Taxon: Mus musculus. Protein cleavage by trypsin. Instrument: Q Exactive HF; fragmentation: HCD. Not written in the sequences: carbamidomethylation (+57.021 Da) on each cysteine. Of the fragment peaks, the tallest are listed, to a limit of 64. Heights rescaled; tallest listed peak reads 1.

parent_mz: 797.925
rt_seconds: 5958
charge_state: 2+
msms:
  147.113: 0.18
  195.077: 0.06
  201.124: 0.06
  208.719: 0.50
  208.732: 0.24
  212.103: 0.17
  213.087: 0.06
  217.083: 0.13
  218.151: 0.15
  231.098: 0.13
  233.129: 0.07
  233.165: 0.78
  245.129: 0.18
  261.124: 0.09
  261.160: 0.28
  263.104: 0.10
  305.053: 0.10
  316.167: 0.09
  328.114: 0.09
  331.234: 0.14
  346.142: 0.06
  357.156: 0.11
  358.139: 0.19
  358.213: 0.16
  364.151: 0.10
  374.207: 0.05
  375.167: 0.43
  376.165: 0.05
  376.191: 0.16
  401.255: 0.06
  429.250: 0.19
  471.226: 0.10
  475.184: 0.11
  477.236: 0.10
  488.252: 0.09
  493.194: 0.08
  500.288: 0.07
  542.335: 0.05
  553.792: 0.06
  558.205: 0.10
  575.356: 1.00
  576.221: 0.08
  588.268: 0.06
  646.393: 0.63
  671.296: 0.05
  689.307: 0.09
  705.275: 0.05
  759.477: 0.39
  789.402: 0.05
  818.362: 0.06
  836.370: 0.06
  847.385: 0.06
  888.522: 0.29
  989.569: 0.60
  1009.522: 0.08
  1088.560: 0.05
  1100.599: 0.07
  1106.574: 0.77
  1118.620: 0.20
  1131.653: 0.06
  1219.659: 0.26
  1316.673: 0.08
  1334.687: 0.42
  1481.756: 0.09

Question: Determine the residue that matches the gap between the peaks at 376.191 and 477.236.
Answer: The difference is 101.045, which corresponds to threonine (T), residue mass 101.048.

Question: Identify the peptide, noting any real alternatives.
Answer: {"IFDTETEIAPFIAK": "99%"}

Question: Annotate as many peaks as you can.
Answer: 147.113 = y1, 201.124 = y2-17, 213.087 = int(TE-18), 217.083 = int(DT), 218.151 = y2, 231.098 = int(TE), 233.165 = a2, 245.129 = int(PF), 261.160 = b2, 263.104 = int(FD), 316.167 = int(APF), 331.234 = y3, 346.142 = int(FDT-18), 358.213 = int(PFI), 364.151 = int(FDT), 376.191 = b3, 429.250 = int(IAPF), 477.236 = b4, 493.194 = int(FDTE), 575.356 = y5, 588.268 = b5-18, 646.393 = y6, 759.477 = y7, 818.362 = b7-18, 836.370 = b7, 888.522 = y8, 989.569 = y9, 1100.599 = y10-18, 1118.620 = y10, 1219.659 = y11, 1316.673 = y12-18, 1334.687 = y12, 1481.756 = y13

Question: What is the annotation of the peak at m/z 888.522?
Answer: m/z 888.522 = y8; the last 8 residues (EIAPFIAK), charge 1+.

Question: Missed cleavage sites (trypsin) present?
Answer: Missed sites: 0.